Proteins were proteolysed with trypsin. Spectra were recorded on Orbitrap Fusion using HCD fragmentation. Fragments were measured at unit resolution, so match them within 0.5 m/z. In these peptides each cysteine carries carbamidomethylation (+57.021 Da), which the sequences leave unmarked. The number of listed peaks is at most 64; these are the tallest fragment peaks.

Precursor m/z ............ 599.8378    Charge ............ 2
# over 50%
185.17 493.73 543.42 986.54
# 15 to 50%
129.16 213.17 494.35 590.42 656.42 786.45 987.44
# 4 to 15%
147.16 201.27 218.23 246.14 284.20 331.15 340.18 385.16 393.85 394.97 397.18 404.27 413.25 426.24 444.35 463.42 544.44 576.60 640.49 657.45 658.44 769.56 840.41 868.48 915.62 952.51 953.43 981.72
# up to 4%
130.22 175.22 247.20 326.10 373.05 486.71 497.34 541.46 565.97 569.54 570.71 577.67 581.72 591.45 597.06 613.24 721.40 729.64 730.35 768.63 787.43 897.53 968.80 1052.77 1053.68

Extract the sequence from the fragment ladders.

Precursor: m/z 599.8378; charge: 2+; neutral mass: 1197.661 Da.

The y ladder begins at 19.018 (water plus a proton) and is read from the C-terminus:
y1 147.16: +128.14 = K/Q
y2 218.23: +71.07 = A
y3 331.15: +112.92 = L/I
y5 543.42: +212.27 = a gap that could be D + P, or L/I + V
y6 658.44: +115.02 = D
y7 786.45: +128.01 = K/Q
y8 915.62: +129.17 = E
y9 986.54: +70.92 = A
Subtract the last y ion from the whole peptide (MH+): 212.13 = a gap that could be D + P, or L/I + V

Take a proton (1.007) as the start and read the b series from the N-terminus:
b2 213.17: +212.16 = a gap that could be D + P, or L/I + V
b3 284.20: +71.03 = A
b4 413.25: +129.05 = E
b5 541.46: +128.21 = K/Q
b6 656.42: +114.96 = D
b8 868.48: +212.06 = a gap that could be D + P, or L/I + V
From the last b ion up to MH+ less water: 312.18 = perhaps R + R

So far the sequence reads [212.16]AE(K/Q)D[212.06]LA(K/Q), with masses in place of the unread parts. Leu and Ile weigh the same, so both are written L.

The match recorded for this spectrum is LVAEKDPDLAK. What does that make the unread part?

212.16 = LV (calculated 212.152)
212.06 = PD (calculated 212.080)
The whole peptide comes to 1197.661 Da, against 1197.661 measured.

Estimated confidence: 0.99
Matched peaks: 129.16 [y1-H2O], 147.16 [y1], 185.17 [a2], 213.17 [b2], 218.23 [y2], 284.20 [b3], 331.15 [y3], 393.85 [y7²⁺], 413.25 [b4], 493.73 [y9²⁺], 541.46 [b5], 543.42 [y5], 544.44 [y5 M+1], 656.42 [b6], 657.45 [b6 M+1], 658.44 [y6], 786.45 [y7], 787.43 [y7 M+1], 868.48 [b8], 897.53 [y8-H2O], 915.62 [y8], 986.54 [y9], 987.44 [y9 M+1]